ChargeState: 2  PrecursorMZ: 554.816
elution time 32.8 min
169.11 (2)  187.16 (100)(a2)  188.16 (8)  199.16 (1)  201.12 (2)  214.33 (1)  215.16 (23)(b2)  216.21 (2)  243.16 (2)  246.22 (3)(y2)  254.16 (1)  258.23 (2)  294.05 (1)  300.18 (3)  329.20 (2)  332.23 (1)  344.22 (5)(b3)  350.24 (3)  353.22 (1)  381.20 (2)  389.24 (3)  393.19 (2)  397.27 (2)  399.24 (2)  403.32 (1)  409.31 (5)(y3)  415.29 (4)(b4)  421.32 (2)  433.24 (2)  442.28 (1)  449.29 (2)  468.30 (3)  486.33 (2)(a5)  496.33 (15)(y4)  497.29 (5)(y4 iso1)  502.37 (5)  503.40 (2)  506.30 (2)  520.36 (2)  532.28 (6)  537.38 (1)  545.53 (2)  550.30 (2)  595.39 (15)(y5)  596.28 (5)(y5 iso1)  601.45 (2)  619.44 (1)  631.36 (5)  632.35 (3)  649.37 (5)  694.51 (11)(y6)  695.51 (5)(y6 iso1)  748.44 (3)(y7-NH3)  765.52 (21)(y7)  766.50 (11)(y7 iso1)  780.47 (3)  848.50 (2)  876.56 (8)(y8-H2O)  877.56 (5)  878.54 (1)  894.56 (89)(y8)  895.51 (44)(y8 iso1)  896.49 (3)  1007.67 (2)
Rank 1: TIEAVVSYVK [high, 99%]
Modified residues: none
Formula: C51H85N11O16
Calculated mass: 1107.6176 Da
Bonds covered: 7 of 9
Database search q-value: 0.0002
Order not shown by the fragments: T1-I2, V9-K10

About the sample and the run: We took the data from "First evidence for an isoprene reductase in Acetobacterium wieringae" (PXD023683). Sample details: organism: enrichment culture (Acetobacterium wieringae and Comamonas sp.); material: cells; medium: H2/bicarbonate minimal medium; treatment: no isoprene; time: 10 days. For digestion, trypsin was used. Acquisition details: instrument Orbitrap Fusion Lumos, fragmentation HCD. Fragment tolerance: 0.5 m/z.